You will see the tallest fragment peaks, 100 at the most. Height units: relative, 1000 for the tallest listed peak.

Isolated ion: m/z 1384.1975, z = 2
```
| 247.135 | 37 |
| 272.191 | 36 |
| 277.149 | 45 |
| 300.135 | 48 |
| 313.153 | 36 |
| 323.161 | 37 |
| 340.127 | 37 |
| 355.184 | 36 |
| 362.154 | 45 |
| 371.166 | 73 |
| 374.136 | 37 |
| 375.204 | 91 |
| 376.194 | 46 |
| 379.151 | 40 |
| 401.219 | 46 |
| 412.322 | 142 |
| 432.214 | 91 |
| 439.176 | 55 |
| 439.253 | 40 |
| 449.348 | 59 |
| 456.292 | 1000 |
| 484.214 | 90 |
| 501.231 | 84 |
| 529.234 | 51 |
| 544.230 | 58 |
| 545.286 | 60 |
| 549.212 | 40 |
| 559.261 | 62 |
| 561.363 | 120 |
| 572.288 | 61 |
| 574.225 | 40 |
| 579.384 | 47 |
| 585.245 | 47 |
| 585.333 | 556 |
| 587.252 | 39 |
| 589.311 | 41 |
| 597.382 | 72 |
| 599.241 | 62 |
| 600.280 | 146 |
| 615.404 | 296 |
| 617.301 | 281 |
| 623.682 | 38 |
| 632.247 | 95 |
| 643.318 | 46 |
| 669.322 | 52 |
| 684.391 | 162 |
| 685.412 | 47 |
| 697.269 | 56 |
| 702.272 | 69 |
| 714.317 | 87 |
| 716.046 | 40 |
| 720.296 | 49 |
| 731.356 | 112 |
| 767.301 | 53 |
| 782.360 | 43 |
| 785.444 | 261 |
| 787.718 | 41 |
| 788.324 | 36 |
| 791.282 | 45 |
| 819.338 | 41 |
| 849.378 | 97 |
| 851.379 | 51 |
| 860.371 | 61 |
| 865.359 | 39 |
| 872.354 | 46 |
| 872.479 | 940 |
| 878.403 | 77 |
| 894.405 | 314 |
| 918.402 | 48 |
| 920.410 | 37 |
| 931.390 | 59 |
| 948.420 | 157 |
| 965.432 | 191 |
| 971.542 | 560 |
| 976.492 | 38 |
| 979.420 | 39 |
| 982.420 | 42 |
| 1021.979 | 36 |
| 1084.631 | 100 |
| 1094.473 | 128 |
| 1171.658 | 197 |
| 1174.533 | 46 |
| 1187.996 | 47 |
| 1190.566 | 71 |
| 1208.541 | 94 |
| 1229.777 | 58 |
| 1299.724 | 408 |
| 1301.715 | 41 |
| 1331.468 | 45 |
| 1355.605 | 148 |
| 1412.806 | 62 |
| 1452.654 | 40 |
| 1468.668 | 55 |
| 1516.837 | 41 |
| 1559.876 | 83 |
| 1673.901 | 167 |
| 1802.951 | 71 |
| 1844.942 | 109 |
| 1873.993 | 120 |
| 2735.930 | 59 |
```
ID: VFQGNANYAENFIQSIVSTVEPALR (prob. 0.99)
PTMs: none; Elemental formula: C124H191N33O39; Calculated monoisotopic mass: 2766.3977 Da; Error: -6.2 ppm; Organism: Rattus norvegicus; Measured neutral mass: 2766.380 Da; Stretches of unproven order: V1-Q3, G4-A6, P22-R25
Identified fragments: {"QGNA internal": 371.166, "b3": 375.204, "y4": 456.292, "b5-NH3": 529.234, "y5": 585.333, "a6": 589.311, "b6-NH3": 600.280, "b6": 617.301, "y6": 684.391, "b7-NH3": 714.317, "b7": 731.356, "y7": 785.444, "y8": 872.479, "b8": 894.405, "b9-NH3": 948.420, "b9": 965.432, "y9": 971.542, "y10": 1084.631, "b10": 1094.473, "y11": 1171.658, "b11": 1208.541, "y12": 1299.724, "b12": 1355.605, "y13": 1412.806, "b13": 1468.668, "y14": 1559.876, "y15": 1673.901, "y16": 1802.951, "y17": 1873.993}

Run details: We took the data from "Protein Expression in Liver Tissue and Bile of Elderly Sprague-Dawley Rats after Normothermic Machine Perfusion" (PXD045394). Origin (species): Rattus norvegicus. Sample details: strain: Sprague-Dawley; material: liver tissue. Proteins were proteolysed with trypsin. The instrument was impact II.